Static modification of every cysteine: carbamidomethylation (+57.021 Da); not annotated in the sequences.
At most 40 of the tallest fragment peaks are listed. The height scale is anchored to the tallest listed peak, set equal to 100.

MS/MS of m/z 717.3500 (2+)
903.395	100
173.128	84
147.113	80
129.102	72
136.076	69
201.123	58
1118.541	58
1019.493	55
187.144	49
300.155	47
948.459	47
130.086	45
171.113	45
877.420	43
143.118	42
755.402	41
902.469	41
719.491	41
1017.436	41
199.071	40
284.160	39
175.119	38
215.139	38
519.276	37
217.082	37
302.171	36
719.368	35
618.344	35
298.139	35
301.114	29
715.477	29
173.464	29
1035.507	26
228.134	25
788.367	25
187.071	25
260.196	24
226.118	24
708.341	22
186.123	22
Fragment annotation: 147.113 is y1 +K, 519.276 is y5, 618.344 is y6 +V, 755.402 is y7 +H, 902.469 is y8 +F, 1118.541 is y10 +SE, 217.082 is b2 +ES, 129.102 is y1-H2O, 130.086 is y1-NH3, 199.071 is b2-H2O, 298.139 is b3-H2O, 708.341 is precursor-H2O(2+)
Likeliest peptide: ESVSEFHVGDTVK
Reliability: 0.99
Modifications: none
Formula: C62H96N16O23
Calculated monoisotopic mass: 1432.6834 Da
Error: +1.4 ppm
Observed mass: 1432.685 Da
Residues the ladder does not order: E1-S2, S4-E5, G9-V12

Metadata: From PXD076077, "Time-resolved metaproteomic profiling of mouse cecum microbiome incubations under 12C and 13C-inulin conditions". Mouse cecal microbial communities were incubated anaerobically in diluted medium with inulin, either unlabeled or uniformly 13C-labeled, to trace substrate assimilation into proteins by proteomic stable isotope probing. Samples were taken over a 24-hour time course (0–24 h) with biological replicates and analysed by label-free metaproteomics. Digestion protease: trypsin. Acquisition details: instrument Orbitrap Fusion, fragmentation HCD.